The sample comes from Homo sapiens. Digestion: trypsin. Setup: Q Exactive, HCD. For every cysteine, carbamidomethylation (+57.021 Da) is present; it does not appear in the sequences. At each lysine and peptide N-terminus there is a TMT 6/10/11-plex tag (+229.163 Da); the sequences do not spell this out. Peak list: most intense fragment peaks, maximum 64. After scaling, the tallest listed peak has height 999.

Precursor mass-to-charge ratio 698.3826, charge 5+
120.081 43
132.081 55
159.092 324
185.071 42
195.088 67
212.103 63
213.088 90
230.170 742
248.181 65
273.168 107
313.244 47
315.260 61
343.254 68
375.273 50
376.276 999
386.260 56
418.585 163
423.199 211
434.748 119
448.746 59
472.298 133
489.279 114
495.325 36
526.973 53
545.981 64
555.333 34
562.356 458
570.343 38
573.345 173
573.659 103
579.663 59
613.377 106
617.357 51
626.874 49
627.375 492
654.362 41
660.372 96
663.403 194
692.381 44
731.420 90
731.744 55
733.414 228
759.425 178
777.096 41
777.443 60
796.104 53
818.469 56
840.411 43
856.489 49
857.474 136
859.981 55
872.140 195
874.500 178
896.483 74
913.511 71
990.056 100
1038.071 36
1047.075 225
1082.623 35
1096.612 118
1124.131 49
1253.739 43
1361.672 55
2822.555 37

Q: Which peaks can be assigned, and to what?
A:
159.092  imm. W
195.088  internal-HG
212.103  internal-PN
213.088  internal-PD
230.170  whole tag
273.168  y2-NH3++
315.260  a1+
343.254  b1+
376.276  y1+
418.585  b6+++
423.199  internal-HGLD
448.746  b5++
472.298  b2+
489.279  b8+++
495.325  internal-HK
526.973  b9+++
545.981  b10+++
555.333  b3-H2O+
562.356  y2+
570.343  internal-KPD
573.345  b3+
579.663  b11+++
617.357  b12+++
627.375  b6++
660.372  b13+++
663.403  y3+
733.414  b8++
759.425  b4+
777.096  b16+++
777.443  y4+
796.104  b17+++
818.469  b10++
856.489  y5-H2O+
857.474  y5-NH3+
859.981  b11-H2O++
872.140  b19+++
874.500  y5+
896.483  b5+
990.056  b13++
1038.071  b14-H2O++
1047.075  b14++
1096.612  b15++
1253.739  b6+

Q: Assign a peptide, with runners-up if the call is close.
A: IETWHKPDLGTLENVHGLDPNTWK
Assignment confidence: confident, 99%

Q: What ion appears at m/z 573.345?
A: m/z 573.345 is identified as b3+, representing the first 3 residues (IET), charge 1+.

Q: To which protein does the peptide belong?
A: Phosphatidylinositol transfer protein beta isoform (PITPNB, P48739), residues 111 to 134.

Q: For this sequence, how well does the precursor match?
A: Calc. m/z 698.3846, error -2.9 ppm.

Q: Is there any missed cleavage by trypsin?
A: Missed cleavages: none.